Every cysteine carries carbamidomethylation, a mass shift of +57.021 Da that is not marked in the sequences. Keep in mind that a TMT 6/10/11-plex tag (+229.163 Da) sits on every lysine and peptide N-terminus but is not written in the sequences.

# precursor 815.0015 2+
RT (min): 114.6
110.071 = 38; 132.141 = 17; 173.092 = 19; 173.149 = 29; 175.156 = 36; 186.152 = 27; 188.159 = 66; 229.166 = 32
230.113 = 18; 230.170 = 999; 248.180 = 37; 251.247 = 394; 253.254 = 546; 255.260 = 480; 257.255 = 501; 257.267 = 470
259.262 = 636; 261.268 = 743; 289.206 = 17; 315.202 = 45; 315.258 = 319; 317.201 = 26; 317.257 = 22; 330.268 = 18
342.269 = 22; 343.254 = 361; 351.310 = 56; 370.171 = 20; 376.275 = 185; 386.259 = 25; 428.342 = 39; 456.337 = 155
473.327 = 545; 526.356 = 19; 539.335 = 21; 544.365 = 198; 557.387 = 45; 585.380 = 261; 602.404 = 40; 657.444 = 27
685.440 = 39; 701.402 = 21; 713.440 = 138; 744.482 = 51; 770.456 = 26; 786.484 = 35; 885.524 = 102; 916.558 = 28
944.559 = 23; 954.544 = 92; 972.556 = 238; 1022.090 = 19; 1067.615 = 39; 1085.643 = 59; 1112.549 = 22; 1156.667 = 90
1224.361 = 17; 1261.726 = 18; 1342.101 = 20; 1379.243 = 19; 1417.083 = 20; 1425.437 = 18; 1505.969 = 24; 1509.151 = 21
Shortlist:
1. IIEQTASIAPK (secure)
Source protein: Uncharacterized protein (MGAL_10B011292, A0A8B6C4V1)
Location: 164-174
Taxon: Mytilus galloprovincialis
Observed mass: 1627.988 Da
Order taken from the database: T5-A6
Fragment ions:
110.071 = 38 (unassigned); 132.141 = 17 (unassigned); 173.092 = 19 (unassigned); 173.149 = 29 (unassigned); 175.156 = 36 (unassigned); 186.152 = 27 (unassigned); 188.159 = 66 (unassigned); 229.166 = 32 (unassigned)
230.113 = 18 (unassigned); 230.170 = 999 (tag ion); 248.180 = 37 (unassigned); 251.247 = 394 (unassigned); 253.254 = 546 (unassigned); 255.260 = 480 (unassigned); 257.255 = 501 (unassigned); 257.267 = 470 (unassigned)
259.262 = 636 (unassigned); 261.268 = 743 (unassigned); 289.206 = 17 (unassigned); 315.202 = 45 (unassigned); 315.258 = 319 (a1); 317.201 = 26 (unassigned); 317.257 = 22 (unassigned); 330.268 = 18 (unassigned)
342.269 = 22 (unassigned); 343.254 = 361 (b1); 351.310 = 56 (unassigned); 370.171 = 20 (unassigned); 376.275 = 185 (y1); 386.259 = 25 (unassigned); 428.342 = 39 (a2); 456.337 = 155 (b2)
473.327 = 545 (y2); 526.356 = 19 (y3-H2O); 539.335 = 21 (unassigned); 544.365 = 198 (y3); 557.387 = 45 (a3); 585.380 = 261 (b3); 602.404 = 40 (unassigned); 657.444 = 27 (y4)
685.440 = 39 (a4); 701.402 = 21 (unassigned); 713.440 = 138 (b4); 744.482 = 51 (y5); 770.456 = 26 (unassigned); 786.484 = 35 (unassigned); 885.524 = 102 (b6); 916.558 = 28 (y7)
944.559 = 23 (a7); 954.544 = 92 (b7-H2O); 972.556 = 238 (b7); 1022.090 = 19 (unassigned); 1067.615 = 39 (unassigned); 1085.643 = 59 (b8); 1112.549 = 22 (unassigned); 1156.667 = 90 (b9)
1224.361 = 17 (unassigned); 1261.726 = 18 (unassigned); 1342.101 = 20 (unassigned); 1379.243 = 19 (unassigned); 1417.083 = 20 (unassigned); 1425.437 = 18 (unassigned); 1505.969 = 24 (unassigned); 1509.151 = 21 (unassigned)

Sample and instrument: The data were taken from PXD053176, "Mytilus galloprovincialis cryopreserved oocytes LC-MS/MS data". The sample was taken from Mytilus galloprovincialis. Sample conditions: material: oocytes; multiplexed conditions: seawater control, DMSO 1.5 M, ethylene glycol 1.5 M, each cryoprotectant with flash freezing or monitored slow freezing; fraction: 5. Enzyme: trypsin. Instrument used: LTQ Orbitrap Elite.